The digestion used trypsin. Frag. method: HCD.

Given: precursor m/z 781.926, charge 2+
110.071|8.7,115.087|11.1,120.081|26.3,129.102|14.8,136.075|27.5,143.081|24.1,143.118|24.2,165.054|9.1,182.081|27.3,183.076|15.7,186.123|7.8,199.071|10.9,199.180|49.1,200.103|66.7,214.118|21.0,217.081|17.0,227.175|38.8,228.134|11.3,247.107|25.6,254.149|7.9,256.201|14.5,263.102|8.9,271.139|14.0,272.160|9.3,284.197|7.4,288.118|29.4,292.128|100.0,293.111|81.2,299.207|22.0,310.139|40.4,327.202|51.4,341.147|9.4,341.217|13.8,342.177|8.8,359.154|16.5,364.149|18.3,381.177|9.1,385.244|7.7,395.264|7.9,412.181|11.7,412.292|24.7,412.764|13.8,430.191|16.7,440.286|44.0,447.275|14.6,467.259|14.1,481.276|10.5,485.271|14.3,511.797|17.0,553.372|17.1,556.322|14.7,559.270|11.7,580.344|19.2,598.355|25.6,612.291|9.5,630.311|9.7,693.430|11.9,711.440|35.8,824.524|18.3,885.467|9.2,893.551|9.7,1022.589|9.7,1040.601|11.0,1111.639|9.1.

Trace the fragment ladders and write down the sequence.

Precursor m/z = 781.926, charge = 2+, neutral mass = 1561.837 Da.

y ladder, read from the C-terminal end, beginning with water plus a proton (19.018):
y1 182.081: +163.063 = Y
y2 310.139: +128.058 = Q
y3 381.177: +71.038 = A
The gap from the last y ion to the whole peptide (MH+) is 1181.67, which corresponds to an unassigned stretch

The b-ion series, read from the N-terminus, with a start of 1.007 (one proton):
b2 227.175: +226.168 = a gap consistent with L/I + L/I
b3 284.197: +57.022 = G
b4 341.217: +57.020 = G
b5 440.286: +99.069 = V
b6 553.372: +113.086 = L/I
b8 711.440: +158.068 = tentatively A + S, or G + T, order unknown
b9 824.524: +113.084 = L/I
b11 1040.601: +216.077 = tentatively D + T, or E + S, order unknown
b12 1111.639: +71.038 = A

Joining the ladders at b 1111.639 and y 381.177: 71.04 = A

Result: [226.168 Da]GGVL[158.068 Da]L[216.077 Da]AAAQY, incomplete where a mass is shown. L stands for leucine or isoleucine, which have the same mass.

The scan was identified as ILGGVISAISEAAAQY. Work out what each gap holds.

- IL: calculated 226.168, observed 226.168
- SA: calculated 158.069, observed 158.068
- SE: calculated 216.075, observed 216.077
Whole peptide: calculated 1561.835 Da, measured 1561.837.

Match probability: 0.99
Interpreted peaks: 136.075: imm Y, 182.081: y1, 199.180: a2, 214.118: internal GGV, 227.175: b2, 228.134: internal LGG, 254.149: internal ISA-H2O, 256.201: a3, 271.139: internal AAQ, 272.160: internal ISA, 284.197: b3, 288.118: internal SEA, 292.128: y2-H2O, 293.111: y2-NH3, 310.139: y2, 327.202: internal LGGV, 341.217: b4, 342.177: internal AAAQ, 359.154: internal SEAA, 364.149: y3-NH3, 381.177: y3, 385.244: internal ISAI, 412.292: a5, 440.286: b5, 553.372: b6, 693.430: b8-H2O, 711.440: b8, 824.524: b9, 893.551: b10-H2O, 1022.589: b11-H2O, 1040.601: b11, 1111.639: b12